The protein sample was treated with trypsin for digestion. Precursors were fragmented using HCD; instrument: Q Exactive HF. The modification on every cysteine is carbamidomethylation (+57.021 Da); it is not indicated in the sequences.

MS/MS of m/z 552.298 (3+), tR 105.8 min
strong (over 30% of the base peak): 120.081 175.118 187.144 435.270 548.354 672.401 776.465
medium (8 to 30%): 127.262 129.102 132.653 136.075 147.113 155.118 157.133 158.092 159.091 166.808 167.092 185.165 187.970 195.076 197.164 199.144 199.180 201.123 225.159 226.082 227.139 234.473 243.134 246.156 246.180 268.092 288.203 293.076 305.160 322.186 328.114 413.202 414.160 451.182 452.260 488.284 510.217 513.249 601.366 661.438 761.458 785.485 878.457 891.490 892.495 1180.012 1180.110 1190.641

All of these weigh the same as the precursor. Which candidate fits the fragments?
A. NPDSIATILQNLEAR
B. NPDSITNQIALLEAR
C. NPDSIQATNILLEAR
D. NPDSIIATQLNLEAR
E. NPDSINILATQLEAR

Candidate B. Series b and y, matched ions: 4 for A, 7 for B, 5 for C, 4 for D and 4 for E.

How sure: 99%
Fragment assignments:
m/z 158.092: y(1)-NH3
m/z 175.118: y(1)
m/z 195.076: b(2)-NH3
m/z 246.156: y(2)
m/z 413.202: PDSI internal
m/z 414.160: b(4)
m/z 488.284: y(4)
m/z 510.217: b(5)-NH3
m/z 601.366: y(5)
m/z 672.401: y(6)
m/z 785.485: y(7)